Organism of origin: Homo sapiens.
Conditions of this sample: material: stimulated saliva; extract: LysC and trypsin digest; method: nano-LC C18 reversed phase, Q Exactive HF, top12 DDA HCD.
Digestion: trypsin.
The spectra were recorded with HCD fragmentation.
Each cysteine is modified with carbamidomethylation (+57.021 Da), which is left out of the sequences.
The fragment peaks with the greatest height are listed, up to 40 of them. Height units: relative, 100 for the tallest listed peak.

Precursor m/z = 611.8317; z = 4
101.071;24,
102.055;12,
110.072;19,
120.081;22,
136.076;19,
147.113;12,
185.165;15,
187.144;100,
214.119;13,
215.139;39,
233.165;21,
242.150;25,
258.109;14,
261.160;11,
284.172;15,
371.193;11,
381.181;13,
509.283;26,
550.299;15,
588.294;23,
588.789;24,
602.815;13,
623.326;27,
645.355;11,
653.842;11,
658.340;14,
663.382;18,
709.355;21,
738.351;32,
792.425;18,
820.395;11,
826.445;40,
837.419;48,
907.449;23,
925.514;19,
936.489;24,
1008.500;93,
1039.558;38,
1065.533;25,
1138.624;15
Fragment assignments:
mz,ion
147.113,y1
284.172,y2
509.283,y4
623.326,y5
738.351,y6
837.419,y7
936.489,y8
1065.533,y9
653.842,y11++
261.160,b2
826.445,b7
925.514,b8
1039.558,b9
1138.624,b10
820.395,y7-NH3
588.294,y10-H2O++
588.789,y10-NH3++
233.165,a2
214.119,VN internal
242.150,IQ internal
258.109,QQ[Deamidated] internal
371.193,IQQ[Deamidated] internal
101.071,imm. Q
110.072,imm. H
120.081,imm. F
Top hit: IFIHSLDVNVIQQ[Deamidated]VVDNPQHK - probable; alternatively IFIHSLDVNVIQ[Deamidated]QVVDNPQHK - outside chance
These differ only in where the modification sits.
Modified residues: deamidation on Q13 | Molecular formula: C110H174N30O33 | Calculated mass: 2443.2860 Da | Error: +4.8 ppm | Intensity explained: 57% | Bonds covered: 13 of 20 | Protein: BPI fold-containing family A member 2 (BPIFA2, Q96DR5) | Location: 222-242 | Organism: Homo sapiens | Observed mass: 2443.298 Da